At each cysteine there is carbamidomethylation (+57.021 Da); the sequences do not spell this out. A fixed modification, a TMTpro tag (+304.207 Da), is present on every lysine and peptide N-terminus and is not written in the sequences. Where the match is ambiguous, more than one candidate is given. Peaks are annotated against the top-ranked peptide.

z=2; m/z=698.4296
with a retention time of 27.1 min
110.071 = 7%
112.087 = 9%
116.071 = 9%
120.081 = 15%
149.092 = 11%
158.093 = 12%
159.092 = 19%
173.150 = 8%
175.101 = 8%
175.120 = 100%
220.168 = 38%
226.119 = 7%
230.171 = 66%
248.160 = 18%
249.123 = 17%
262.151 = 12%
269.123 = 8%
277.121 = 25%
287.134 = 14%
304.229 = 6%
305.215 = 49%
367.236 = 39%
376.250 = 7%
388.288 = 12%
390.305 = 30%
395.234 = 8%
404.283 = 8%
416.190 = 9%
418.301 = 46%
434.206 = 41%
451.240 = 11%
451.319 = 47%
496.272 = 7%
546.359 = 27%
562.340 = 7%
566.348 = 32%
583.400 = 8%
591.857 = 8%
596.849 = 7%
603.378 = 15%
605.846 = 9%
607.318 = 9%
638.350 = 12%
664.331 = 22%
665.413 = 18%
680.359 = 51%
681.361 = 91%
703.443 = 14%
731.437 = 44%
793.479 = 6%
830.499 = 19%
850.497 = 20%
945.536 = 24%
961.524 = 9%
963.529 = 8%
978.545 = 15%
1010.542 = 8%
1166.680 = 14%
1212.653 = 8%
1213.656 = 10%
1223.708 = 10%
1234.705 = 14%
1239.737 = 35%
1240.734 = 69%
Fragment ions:
mz,ion
305.215,whole tag
390.305,a1
418.301,b1
451.319,y1
546.359,b2
566.348,y2
603.378,b3
665.413,y3
703.443,a4
731.437,b4
793.479,y4
830.499,b5
850.497,y5
945.536,b6
961.524,y6-NH3
978.545,y6
Peptide candidates:
#1 LQGQVDK	99%
Elemental formula: C49[13C]14H108N12[15N]4O18
Explained intensity: 30%
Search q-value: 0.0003
Source protein: Spectrin beta chain, erythrocytic (Sptb, P15508)
Protein positions: 1656-1662
Neutral mass: 1394.845 Da

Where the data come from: Species of origin: Mus musculus. Recorded for this sample: material: medial prefrontal cortex. The proteins were cleaved with trypsin. Acquisition instrument: Orbitrap Fusion Lumos.